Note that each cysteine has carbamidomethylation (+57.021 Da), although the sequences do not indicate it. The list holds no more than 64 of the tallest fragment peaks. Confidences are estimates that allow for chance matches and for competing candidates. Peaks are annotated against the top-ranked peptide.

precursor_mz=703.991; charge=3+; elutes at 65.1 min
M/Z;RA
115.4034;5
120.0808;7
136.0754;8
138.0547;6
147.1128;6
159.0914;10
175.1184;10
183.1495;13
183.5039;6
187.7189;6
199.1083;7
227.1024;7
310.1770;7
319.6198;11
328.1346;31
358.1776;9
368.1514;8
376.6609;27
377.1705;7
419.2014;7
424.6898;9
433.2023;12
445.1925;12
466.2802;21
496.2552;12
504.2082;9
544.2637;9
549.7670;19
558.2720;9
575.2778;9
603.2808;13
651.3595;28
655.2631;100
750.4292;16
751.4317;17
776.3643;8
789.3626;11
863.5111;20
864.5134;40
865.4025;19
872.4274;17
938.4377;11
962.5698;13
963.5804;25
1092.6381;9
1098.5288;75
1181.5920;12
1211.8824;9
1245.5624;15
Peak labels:
136.0754 → imm Y
147.1128 → y1
159.0914 → imm W
199.1083 → internal PE-CO
227.1024 → internal PE
310.1770 → y2
319.6198 → b5-NH3++
328.1346 → b5++
358.1776 → internal PLM(+15.99)
368.1514 → b6-NH3++
376.6609 → b6++
424.6898 → b7-NH3++
433.2023 → b7++
496.2552 → y3
504.2082 → internal PEYN
549.7670 → y8++
603.2808 → internal PEYNV
655.2631 → b5
776.3643 → y12-H2O++
789.3626 → internal PEYNVW
865.4025 → b7
872.4274 → y6
1098.5288 → y8
1245.5624 → y9
Top candidate: M(+15.99)HQQNPLM(+15.99)PEYNVWYK
How sure: very high
PTMs: oxidation on M1 and oxidation on M8
Molecular formula: C95H136N24O27S2
Theoretical neutral mass: 2108.9448 Da
Matched intensity: 58%
Protein match: Serine aminopeptidase S33 domain-containing protein (TGME49_286580, S8F5C0)
Protein's organism: Toxoplasma gondii
Measured neutral mass: 2108.951 Da
Order not shown by the fragments: M1-N5, P9-E10, Y11-V13
Probably mixed in: SDLEVIVPEHLR [z=2] - y1 175.1184, b4 445.1925, b5 544.2637, y5 651.3595, y6 750.4292, y7 863.5111

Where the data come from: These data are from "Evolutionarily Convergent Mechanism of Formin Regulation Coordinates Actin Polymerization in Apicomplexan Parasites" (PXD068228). Derived from Toxoplasma gondii ME49. The sample: strain: ME49; extract: in-gel tryptic digest. Proteolysis was carried out with trypsin. Instrument of acquisition: Orbitrap Eclipse.